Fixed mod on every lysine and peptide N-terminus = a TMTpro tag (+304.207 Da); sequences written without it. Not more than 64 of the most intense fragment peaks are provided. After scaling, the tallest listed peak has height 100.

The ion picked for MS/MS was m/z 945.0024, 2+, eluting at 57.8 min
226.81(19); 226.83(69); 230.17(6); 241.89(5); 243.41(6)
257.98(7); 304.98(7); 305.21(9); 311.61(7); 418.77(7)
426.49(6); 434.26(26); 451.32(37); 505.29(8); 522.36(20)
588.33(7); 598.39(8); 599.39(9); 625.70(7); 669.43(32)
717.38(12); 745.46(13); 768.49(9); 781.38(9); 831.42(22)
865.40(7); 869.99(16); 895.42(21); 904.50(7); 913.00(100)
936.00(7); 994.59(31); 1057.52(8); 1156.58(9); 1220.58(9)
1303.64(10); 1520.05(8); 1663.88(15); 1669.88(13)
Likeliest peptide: EAM[Oxidation]ENPEVFAK
Chance of being right: 0.99
Mods: oxidation on M3; Precursor mass error: +0.3 ppm; Matched intensity: 60%; From protein: Adenosylhomocysteinase (ahcY, Q6MNC0); Taxon: Bdellovibrio bacteriovorus; Stretches of unproven order: M3-E4, P6-E7
Assigned peaks: 305.21: cleaved tag, 434.26: b1, 451.32: y1, 505.29: b2, 522.36: y2, 588.33: b3-CH4SO, 669.43: y3, 717.38: b4-CH4SO, 768.49: y4, 781.38: b4, 831.42: b5-CH4SO, 895.42: b5, 913.00: p-CH4SO++, 936.00: p-H2O++, 994.59: y6, 1156.58: b8-CH4SO, 1220.58: b8, 1303.64: b9-CH4SO

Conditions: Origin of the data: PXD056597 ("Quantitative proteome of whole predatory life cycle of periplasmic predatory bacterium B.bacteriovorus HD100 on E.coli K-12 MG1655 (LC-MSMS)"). The material is from Bdellovibrio bacteriovorus HD100. Conditions of this sample: strain: HD100 and K-12 MG1655; material: cell pellet; genotype: wild type; medium: Ca/HEPES buffer. Protein digestion was performed with trypsin. Instrument: Orbitrap Fusion Lumos.